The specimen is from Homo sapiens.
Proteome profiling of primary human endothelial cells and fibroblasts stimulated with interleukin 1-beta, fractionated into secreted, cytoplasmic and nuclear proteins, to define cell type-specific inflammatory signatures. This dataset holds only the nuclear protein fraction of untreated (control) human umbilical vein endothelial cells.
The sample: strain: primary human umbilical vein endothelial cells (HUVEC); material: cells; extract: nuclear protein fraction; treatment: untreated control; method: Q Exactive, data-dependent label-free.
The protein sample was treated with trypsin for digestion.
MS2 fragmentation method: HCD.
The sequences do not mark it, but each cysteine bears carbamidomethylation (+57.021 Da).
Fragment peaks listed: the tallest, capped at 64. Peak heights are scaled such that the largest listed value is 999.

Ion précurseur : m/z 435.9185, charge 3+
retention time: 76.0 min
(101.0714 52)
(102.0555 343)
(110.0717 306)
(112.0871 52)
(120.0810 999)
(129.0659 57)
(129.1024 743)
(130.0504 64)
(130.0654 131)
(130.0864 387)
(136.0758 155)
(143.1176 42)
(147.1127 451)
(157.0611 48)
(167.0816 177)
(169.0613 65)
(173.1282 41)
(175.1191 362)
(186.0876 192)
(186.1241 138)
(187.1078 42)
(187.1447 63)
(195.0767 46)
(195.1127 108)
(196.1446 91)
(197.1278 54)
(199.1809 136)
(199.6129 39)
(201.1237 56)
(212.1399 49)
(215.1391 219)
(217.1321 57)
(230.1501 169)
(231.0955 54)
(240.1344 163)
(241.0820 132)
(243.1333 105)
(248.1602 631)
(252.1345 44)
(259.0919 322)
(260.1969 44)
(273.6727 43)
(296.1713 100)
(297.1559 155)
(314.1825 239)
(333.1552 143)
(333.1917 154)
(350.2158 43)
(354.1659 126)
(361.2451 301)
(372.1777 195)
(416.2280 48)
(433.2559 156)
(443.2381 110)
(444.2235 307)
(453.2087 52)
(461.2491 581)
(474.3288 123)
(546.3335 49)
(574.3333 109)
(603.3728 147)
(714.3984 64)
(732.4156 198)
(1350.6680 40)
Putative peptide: KGQFIEELITK
Confidence: 99%
Modified residues: none
Theoretical neutral mass: 1304.7340 Da
Mass error: -0.3 ppm
Organism: Homo sapiens
Measured neutral mass: 1304.734 Da
Peak identities: 120.0810 Imm-F; 129.1024 y1-H2O; 248.1602 y2; 461.2491 b4; 147.1127 y1; 130.0864 y1-NH3; 102.0555 Imm-E; 259.0919 internal EE; 444.2235 b4-NH3; 361.2451 y3; 314.1825 b3; 215.1391 internal IT; 732.4156 y6; 372.1777 internal IEE; 186.0876 internal GQ; 230.1501 y2-H2O; 433.2559 a4; 297.1559 b3-NH3; 603.3728 y5; 333.1552 internal GQF; 186.1241 b2; 241.0820 internal EE-H2O; 354.1659 internal IEE-H2O; 474.3288 y4; 443.2381 b4-H2O; 574.3333 b5; 243.1333 internal IE; 296.1713 b3-H2O; 714.3984 y6-H2O; 187.1447 internal IT-CO; 197.1278 internal IT-H2O; 231.0955 internal EE-CO; 101.0714 Imm-Q